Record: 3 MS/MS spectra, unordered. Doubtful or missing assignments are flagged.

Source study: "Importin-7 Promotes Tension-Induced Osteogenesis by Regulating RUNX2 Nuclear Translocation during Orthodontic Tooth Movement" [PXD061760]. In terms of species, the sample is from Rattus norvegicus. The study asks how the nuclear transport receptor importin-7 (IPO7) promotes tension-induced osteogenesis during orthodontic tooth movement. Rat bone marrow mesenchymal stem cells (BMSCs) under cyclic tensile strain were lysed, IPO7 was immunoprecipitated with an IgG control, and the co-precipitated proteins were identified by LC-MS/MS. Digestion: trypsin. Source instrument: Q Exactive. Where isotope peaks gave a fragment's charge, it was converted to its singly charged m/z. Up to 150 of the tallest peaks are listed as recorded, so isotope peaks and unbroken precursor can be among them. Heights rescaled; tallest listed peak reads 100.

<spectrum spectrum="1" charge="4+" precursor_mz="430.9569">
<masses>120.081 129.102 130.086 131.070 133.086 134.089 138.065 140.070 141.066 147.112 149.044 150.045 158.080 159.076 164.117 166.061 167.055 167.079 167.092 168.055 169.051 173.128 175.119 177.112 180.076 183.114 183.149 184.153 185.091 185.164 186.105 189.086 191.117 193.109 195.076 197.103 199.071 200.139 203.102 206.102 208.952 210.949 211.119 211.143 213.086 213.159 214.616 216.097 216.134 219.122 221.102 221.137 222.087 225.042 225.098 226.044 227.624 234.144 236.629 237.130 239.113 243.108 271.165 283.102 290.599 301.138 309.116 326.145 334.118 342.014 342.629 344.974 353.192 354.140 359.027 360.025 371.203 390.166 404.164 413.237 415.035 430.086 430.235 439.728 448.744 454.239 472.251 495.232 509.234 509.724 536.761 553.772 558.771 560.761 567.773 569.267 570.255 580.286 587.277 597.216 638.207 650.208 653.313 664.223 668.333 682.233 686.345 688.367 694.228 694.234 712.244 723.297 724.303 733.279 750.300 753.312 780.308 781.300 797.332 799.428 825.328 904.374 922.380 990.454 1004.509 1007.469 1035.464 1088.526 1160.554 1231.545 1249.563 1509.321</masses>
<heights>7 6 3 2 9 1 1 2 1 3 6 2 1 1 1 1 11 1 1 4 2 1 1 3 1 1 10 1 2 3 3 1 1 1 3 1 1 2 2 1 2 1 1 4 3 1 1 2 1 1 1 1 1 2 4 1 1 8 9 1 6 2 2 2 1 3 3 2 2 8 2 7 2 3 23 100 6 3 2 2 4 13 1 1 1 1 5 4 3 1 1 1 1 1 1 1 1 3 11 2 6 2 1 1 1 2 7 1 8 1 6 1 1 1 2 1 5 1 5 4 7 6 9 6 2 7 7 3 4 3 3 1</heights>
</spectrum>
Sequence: ETNLESLPLVDTHSK with a calcium ion in place of two protons (+37.947 Da); the site is not settled - 90%
Neutral mass: 1719.798 Da
Peak identities: y5 587.28 | b8 922.38 | y4(2+) 236.63 | b6-H2O 694.23 | y2 234.14 | a9 1007.47 | b9 1035.46 | b7 825.33 | y6 686.35 | y1-H2O 129.10 | b8-H2O 904.37 | b6 712.24 | y3 371.20 | y4 472.25 | a7 797.33 | y7 799.43 | y3(2+) 186.11 | y1 147.11 | b11 1249.56 | internal-DTH 354.14 | y1-NH3 130.09 | b11-H2O 1231.55 | y3-H2O 353.19 | internal-THS 326.15 | y5-H2O 569.27 | y2-H2O 216.13 | y4-H2O 454.24 | y4(2+) iso1 237.13 | y5-NH3 570.26 | y6-H2O 668.33 | y4-H2O(2+) 227.62 | y8(2+) 448.74

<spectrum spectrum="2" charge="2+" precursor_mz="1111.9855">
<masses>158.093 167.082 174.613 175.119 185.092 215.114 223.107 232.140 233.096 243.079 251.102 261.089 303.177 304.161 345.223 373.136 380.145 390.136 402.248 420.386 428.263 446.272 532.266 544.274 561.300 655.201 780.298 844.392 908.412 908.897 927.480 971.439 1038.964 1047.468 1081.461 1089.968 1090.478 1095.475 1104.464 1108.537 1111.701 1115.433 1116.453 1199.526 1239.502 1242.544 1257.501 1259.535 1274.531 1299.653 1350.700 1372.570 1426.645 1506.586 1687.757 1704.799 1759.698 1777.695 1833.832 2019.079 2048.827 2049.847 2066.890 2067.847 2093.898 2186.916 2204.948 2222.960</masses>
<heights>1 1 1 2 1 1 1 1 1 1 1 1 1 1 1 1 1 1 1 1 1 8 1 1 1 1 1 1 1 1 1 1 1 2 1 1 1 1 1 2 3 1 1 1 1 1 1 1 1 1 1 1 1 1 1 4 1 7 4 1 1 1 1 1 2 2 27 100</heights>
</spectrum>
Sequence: EMEENFALEAANYQDTIGR with a sodium ion in place of a proton (+21.982 Da); the site is not settled - 40%
Neutral mass: 2221.956 Da
Peak identities: p 2222.96 | y4 446.27 | b15 1777.70 | y16 1833.83 | y15 1704.80 | y18(2+) 1047.47 | y10 1108.54 | y1 175.12 | b9 1115.43 | b11 1257.50 | y2 232.14 | y11-NH3 1242.54 | y13-NH3 1426.65 | y3 345.22 | b15-H2O 1759.70 | y15-NH3(2+) 844.39 | y16-H2O(2+) 908.41 | b2 261.09 | a2 233.10 | y15-NH3 1687.76 | y5-NH3 544.27 | y4-H2O 428.26 | b11-H2O 1239.50 | b2-H2O 243.08 | internal-EEN 373.14 | b3 390.14 | y1-NH3 158.09 | y5 561.30 | y2-NH3 215.11

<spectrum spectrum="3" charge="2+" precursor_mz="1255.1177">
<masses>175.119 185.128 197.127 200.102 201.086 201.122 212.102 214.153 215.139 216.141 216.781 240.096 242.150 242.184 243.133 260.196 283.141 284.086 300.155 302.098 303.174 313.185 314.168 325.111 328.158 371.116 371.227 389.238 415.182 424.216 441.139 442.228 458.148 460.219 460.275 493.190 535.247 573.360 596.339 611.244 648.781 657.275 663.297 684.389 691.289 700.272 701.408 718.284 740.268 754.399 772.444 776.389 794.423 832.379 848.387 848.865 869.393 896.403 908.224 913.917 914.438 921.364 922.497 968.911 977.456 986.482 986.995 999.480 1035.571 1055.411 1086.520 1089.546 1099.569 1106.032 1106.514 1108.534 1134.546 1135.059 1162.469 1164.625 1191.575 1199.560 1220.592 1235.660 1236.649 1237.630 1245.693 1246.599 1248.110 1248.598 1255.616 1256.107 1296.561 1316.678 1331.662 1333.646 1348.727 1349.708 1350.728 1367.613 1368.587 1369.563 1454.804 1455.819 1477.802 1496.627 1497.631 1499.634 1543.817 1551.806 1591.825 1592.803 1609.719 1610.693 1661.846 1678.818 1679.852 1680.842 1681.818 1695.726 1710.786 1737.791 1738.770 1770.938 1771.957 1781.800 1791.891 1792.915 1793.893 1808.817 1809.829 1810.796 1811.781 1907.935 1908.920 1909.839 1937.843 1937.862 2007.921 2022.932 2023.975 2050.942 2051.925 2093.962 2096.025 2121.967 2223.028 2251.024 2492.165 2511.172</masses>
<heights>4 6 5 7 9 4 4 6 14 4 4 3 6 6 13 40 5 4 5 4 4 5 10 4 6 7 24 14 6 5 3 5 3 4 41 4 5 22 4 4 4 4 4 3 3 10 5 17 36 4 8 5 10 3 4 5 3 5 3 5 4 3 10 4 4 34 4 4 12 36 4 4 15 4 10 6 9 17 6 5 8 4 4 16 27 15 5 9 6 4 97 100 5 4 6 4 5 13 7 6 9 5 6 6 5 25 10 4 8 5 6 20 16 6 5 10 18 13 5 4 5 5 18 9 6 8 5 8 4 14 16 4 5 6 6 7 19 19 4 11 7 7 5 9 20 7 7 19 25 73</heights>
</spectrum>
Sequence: LEGDSTDLSDQIAELQAQIAELK and a sodium ion in place of a proton (+21.982 Da), position not fixed by the fragments - 90%
Neutral mass: 2508.221 Da
Peak identities: y4 460.28 | y2 260.20 | b10 1055.41 | b14 1496.63 | y3-H2O 371.23 | y5 573.36 | b7 718.28 | b17 iso1 1809.83 | b15 1609.72 | b17 1808.82 | y3 389.24 | a2 215.14 | b2 243.13 | b7-H2O 700.27 | internal-IAE 314.17 | b14 iso1 1497.63 | p-NH3(2+) 1246.60 | y7 772.44 | b13 1367.61 | b4 415.18 | y13 iso1 1455.82 | y13 1454.80 | y14 1591.83 | y2-H2O 242.18 | internal-QAQ 328.16 | internal-QIA 313.19 | y6 701.41 | y15-NH3 1661.85 | b16 1737.79 | b12 1296.56 | internal-QIAE 442.23 | b3 300.16 | internal-EGD-H2O 284.09 | internal-EGD 302.10 | a2 iso1 216.14 | y6-NH3 684.39